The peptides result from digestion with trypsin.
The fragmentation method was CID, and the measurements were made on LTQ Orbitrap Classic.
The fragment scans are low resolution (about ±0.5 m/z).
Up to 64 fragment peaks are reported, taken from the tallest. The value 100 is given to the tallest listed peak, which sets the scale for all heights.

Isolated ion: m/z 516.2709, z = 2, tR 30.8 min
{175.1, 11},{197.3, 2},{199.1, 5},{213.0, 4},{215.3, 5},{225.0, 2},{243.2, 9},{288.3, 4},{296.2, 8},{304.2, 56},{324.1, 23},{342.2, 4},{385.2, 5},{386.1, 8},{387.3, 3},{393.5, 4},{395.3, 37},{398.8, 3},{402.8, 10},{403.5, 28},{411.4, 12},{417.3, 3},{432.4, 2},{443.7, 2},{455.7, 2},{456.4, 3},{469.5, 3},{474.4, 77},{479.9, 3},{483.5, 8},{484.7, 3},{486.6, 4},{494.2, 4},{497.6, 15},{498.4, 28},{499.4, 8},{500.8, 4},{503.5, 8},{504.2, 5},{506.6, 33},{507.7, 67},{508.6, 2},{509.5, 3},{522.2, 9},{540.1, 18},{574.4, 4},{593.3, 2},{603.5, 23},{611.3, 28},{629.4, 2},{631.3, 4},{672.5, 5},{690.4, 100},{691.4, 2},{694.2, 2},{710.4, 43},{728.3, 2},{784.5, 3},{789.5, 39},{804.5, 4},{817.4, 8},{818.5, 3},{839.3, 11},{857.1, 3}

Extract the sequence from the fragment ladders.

Precursor at m/z 516.2709 and 2+, hence neutral mass 1030.527 Da.

Stepping through the y ions from the C-terminus, beginning from water plus a proton (19.018):
y1 175.1: +156.1 = R
y2 304.2: +129.1 = E
y3 403.5: +99.3 = V
y4 474.4: +70.9 = A
y5 603.5: +129.1 = E
y6 690.4: +86.9 = S
y7 789.5: +99.1 = V
Beyond the last y ion, up to the whole peptide (MH+): 242.0 = a mass that would fit E + L/I, or K/Q + N

b ions: N-terminus first, starting mass one proton (1.007):
b2 243.2: +242.2 = a mass that would fit E + L/I, or K/Q + N
b3 342.2: +99.0 = V
b(n) 629.4: +287.2 = a mass that would fit M + R, or T + W
b(n) 728.3: +98.9 = V
Step from the final b ion to the whole peptide (MH+ - H2O): 285.2 = a mass that would fit E + R, or V + W

That gives [242.2]VSEAVER; these steps do not settle the rest.

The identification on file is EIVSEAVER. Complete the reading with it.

242.2: EI, 242.127 by calculation
Calculated mass 1030.529 Da; observed 1030.527 Da.

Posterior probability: 0.99
Labelled peaks: 690.4 -> y6, 474.4 -> y4, 507.7 -> parent-H2O++, 304.2 -> y2, 710.4 -> b7-H2O, 789.5 -> y7, 395.3 -> y7++, 611.3 -> b6-H2O, 403.5 -> y3, 603.5 -> y5, 324.1 -> b3-H2O, 411.4 -> b4-H2O, 175.1 -> y1, 839.3 -> b8-H2O, 243.2 -> b2, 215.3 -> a2, 385.2 -> y3-H2O, 342.2 -> b3, 456.4 -> y4-H2O, 728.3 -> b7, 691.4 -> y6 iso1, 629.4 -> b6